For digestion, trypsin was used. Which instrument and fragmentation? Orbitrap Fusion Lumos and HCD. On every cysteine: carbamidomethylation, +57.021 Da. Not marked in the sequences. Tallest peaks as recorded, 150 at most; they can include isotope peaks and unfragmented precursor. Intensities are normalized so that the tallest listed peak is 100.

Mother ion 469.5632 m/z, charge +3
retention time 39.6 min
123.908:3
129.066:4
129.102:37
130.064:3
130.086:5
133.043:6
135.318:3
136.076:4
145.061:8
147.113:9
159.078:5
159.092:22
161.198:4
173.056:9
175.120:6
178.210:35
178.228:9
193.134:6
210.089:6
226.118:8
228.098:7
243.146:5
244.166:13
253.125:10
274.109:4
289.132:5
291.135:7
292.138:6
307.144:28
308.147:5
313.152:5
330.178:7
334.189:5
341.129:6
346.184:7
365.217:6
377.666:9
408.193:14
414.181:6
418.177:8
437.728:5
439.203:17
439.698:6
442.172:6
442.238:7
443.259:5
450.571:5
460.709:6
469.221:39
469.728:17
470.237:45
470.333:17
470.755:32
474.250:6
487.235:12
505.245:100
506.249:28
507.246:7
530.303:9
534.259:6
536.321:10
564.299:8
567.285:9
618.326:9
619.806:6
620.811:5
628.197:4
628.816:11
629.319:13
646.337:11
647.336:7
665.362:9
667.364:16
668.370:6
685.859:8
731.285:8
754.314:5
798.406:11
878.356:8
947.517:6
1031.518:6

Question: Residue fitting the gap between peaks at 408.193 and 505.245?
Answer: With a residue mass of 97.053, proline (P) matches the gap of 97.052.

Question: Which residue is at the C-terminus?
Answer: That is lysine (K).

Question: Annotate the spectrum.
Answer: 147.11 y1 | 307.14 y2 | 408.19 y3 | 505.25 y4 | 253.13 y4^2 | 618.33 y5 | 474.25 y8^2 | 567.29 y9^2 | 646.34 y11^2 | 173.06 b2 | 129.10 y1-H2O | 130.09 y1-NH3 | 289.13 y2-H2O | 487.24 y4-H2O | 442.17 b4-H2O | 145.06 a2 | 330.18 SNK internal | 443.26 SNKI internal | 133.04 imm. C(cam) | 159.09 imm. W | 308.15 y2 isotope | 506.25 y4 isotope

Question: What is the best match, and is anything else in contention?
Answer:
- DGTWSNKIPTCK - 0.99

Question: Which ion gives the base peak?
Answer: The peak at m/z 505.245 is assigned to y4, which represents the last 4 residues (PTCK), charge 1+.

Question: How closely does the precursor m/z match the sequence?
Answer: The calculated m/z is 469.5626, so the error is +1.3 ppm.

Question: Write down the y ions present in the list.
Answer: y1, y2, y3, y4, y5, y8, y9 and y11.

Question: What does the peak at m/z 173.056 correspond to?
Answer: Ion b2 is the peak at m/z 173.056: the first 2 residues (DG), charge 1+.